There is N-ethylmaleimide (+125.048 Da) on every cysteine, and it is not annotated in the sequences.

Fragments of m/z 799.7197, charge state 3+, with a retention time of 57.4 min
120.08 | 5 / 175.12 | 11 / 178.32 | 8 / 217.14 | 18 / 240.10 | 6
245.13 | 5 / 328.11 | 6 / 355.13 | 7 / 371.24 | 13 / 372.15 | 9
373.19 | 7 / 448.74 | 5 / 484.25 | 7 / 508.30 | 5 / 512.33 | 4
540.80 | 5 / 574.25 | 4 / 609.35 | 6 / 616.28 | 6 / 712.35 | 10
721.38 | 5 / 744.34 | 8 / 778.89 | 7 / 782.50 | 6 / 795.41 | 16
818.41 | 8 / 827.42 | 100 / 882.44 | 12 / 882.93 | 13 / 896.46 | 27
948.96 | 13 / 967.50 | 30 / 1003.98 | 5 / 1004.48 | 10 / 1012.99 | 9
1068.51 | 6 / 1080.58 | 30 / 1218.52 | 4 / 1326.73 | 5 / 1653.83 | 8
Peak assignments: 175.12 = y1 +R, 371.24 = y3 +PV, 508.30 = y4 +H, 609.35 = y5 +T, 795.41 = y7 +GE, 896.46 = y8 +T, 448.74 = y8 2+, 967.50 = y9 +A, 484.25 = y9 2+, 1080.58 = y10 +L, 540.80 = y10 2+, 1326.73 = y12 +FV, 721.38 = y13 2+ +D, 778.89 = y14 2+ +D, 1653.83 = y15 +P, 827.42 = y15 2+, 948.96 = y17 2+ +DQ, 1012.99 = y18 2+ +Q, 245.13 = b2 +ML, 373.19 = b3 +Q, 616.28 = b5 +QD, 744.34 = b6 +Q, 1218.52 = b10, 818.41 = y15-H2O 2+, 882.44 = y16-H2O 2+, 882.93 = y16-NH3 2+, 1003.98 = y18-H2O 2+, 1004.48 = y18-NH3 2+, 1068.51 = y19-NH3 2+, 217.14 = a2, 328.11 = int PDD, 372.15 = int QQD, 574.25 = int PDDFV, 120.08 = F immonium
Ranking:
  MLQQDQPDDFVLATGETHPVR, 0.99
Monoisotopic mass: 2396.1431 Da; Intensity explained: 91%; Cleavages seen: 17 of 20; Neutral mass: 2396.137 Da; Order not shown by the fragments: M1-L2, G15-E16, P19-V20

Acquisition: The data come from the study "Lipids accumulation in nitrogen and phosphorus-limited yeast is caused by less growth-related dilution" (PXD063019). Species in the dataset: Yarrowia lipolytica and Rhodotorula toruloides. Experimental condition: strain: IFO0880; material: cells; method: label-free data-dependent acquisition, Orbitrap Fusion Lumos. Peptides were produced with trypsin as the protease. Spectra were acquired by HCD fragmentation.